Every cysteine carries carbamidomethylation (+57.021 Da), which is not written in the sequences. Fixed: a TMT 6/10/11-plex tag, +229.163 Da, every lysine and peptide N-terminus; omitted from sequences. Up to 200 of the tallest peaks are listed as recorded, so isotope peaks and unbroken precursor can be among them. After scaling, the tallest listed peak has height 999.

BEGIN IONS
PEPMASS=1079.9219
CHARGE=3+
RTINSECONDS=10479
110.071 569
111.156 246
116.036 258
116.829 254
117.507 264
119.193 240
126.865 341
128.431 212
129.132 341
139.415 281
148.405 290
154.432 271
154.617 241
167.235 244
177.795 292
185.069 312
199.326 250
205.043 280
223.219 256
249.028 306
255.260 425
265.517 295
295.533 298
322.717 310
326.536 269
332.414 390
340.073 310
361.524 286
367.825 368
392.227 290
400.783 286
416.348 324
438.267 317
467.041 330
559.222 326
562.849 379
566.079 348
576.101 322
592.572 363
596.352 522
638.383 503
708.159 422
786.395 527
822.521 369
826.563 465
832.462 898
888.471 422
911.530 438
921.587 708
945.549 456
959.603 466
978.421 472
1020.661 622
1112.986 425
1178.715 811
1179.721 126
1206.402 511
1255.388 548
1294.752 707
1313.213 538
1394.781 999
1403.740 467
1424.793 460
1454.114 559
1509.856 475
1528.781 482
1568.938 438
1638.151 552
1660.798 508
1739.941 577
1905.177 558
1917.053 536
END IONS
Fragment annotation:
Imm-H	110.071
reporter ion	129.132
b(2)	438.267
y(6)	596.352
b(4)	638.383
y(8)	822.521
b(6)	832.462
y(9)	921.587
b(7)	945.549
y(10)	1020.661
y(12)	1178.715
y(12)+i	1179.721
Peptide call: AHVTGHLGPASLEACLTDASVVLIPAGVPR - probable
Error: -3.2 ppm; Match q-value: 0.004; From protein: Malate dehydrogenase (MGAL_10B042068, A0A8B6C2Y2); Taxon: Mytilus galloprovincialis; Neutral mass: 3236.744 Da; Order not fixed by the main ion series: A1-H2, V3-T4, G5-H6, G8-D18, A19-S20, P25-R30

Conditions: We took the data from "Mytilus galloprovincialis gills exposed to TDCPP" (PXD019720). The material is from Mytilus galloprovincialis. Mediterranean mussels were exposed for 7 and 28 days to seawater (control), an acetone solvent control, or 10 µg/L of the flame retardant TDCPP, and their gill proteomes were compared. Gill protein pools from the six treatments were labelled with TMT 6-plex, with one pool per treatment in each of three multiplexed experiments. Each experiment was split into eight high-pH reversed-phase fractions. The sample: run type: fraction series; material: gills; mixed conditions: control, solvent control (acetone) and TDCPP 10 µg/L at 7 and 28 days; extract: high pH reversed-phase peptide fraction; fraction: fraction 8. Cleaved with trypsin. Data were collected on LTQ Orbitrap Elite.